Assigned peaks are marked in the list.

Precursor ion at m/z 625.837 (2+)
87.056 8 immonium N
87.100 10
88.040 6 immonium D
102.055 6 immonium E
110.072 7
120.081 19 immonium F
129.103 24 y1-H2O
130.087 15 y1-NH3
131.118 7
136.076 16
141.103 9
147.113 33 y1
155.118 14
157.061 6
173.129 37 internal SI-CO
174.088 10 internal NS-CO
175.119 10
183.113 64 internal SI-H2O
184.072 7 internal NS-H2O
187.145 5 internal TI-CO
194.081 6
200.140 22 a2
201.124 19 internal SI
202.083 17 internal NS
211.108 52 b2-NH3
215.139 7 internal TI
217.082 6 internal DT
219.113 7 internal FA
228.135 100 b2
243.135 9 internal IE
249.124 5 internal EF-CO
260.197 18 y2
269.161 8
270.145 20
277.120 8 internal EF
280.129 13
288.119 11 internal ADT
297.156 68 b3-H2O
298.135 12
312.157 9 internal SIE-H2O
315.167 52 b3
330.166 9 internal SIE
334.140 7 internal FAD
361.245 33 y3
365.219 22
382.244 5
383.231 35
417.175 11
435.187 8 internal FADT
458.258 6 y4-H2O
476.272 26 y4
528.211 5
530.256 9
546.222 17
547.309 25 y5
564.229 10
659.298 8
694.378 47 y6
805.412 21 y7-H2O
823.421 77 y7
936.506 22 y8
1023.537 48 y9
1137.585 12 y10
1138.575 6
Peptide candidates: {"LNSIEFADTIK": "confident"}
Protein: Transferrin receptor protein 1 (Tfrc, Q62351); Position in protein: 137-147; Organism: Mus musculus; Measured neutral mass: 1249.659 Da

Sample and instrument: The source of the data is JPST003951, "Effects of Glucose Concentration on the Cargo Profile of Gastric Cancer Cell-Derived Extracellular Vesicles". Organism(s): Mus musculus. Recorded for this sample: strain: GAN-KP gastric cancer cells; material: extracellular vesicles from conditioned medium. The digesting enzyme was trypsin. Data acquired on Q Exactive.